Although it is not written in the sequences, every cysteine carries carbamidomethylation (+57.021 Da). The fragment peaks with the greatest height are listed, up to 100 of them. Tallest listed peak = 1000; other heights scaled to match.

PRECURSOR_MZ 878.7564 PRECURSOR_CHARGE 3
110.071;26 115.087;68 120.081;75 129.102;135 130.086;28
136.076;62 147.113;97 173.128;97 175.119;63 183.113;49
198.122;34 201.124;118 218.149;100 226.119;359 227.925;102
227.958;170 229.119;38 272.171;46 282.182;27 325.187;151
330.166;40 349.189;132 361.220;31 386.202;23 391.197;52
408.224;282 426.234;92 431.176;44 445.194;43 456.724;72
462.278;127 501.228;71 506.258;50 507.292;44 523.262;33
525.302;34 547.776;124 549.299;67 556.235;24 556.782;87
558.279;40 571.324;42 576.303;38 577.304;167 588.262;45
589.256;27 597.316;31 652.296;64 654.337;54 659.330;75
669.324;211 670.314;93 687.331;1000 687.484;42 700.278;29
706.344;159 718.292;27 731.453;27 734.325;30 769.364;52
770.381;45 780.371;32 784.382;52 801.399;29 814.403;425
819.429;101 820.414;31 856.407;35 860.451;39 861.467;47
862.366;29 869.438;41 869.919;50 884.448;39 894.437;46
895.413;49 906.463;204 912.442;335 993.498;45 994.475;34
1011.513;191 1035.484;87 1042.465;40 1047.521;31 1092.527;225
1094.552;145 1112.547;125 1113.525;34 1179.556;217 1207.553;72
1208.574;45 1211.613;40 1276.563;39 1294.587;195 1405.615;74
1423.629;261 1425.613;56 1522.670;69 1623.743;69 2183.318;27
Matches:
1. KQEDSVPQVTVEDSGESLEDLMAK	0.99
Formula: C109H180N28O45S; Intensity explained: 69%; Species: Heterocephalus glaber; Neutral mass: 2633.247 Da
Fragment ions: 147.11 (y1), 218.15 (y2), 349.19 (y3), 462.28 (y4), 577.30 (y5), 706.34 (y6), 819.43 (y7), 906.46 (y8), 1035.48 (y9), 1092.53 (y10), 1179.56 (y11), 1294.59 (y12), 1423.63 (y13), 1522.67 (y14), 1623.74 (y15), 386.20 (b3), 501.23 (b4), 588.26 (b5), 687.33 (b6), 784.38 (b7), 912.44 (b8), 456.72 (b8 2+), 1011.51 (b9), 506.26 (b9 2+), 1112.55 (b10), 556.78 (b10 2+), 1211.61 (b11), 129.10 (y1-H2O), 130.09 (y1-NH3), 201.12 (y2-NH3), 1276.56 (y12-H2O), 1405.62 (y13-H2O), 120.08 (b2-H2O 2+), 669.32 (b6-H2O), 670.31 (b6-NH3), 894.44 (b8-H2O), 895.41 (b8-NH3), 993.50 (b9-H2O), 994.48 (b9-NH3), 1094.55 (b10-H2O), 547.78 (b10-H2O 2+), 597.32 (b11-H2O 2+), 884.45 (a8), 198.12 (internal-PQ-CO), 226.12 (internal-PQ), 229.12 (internal-VE), 325.19 (internal-VPQ), 330.17 (internal-TVE), 426.23 (internal-PQVT), 431.18 (internal-EDSV), 445.19 (internal-TVED), 525.30 (internal-PQVTV)

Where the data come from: The study covers Mus musculus and Heterocephalus glaber. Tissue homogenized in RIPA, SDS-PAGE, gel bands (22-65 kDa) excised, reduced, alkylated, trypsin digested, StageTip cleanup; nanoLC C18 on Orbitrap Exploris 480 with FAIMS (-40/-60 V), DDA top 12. The sample: extract: in-gel tryptic digest. The digest was prepared with trypsin. The spectra come from Orbitrap Exploris 480, and fragmentation was by HCD.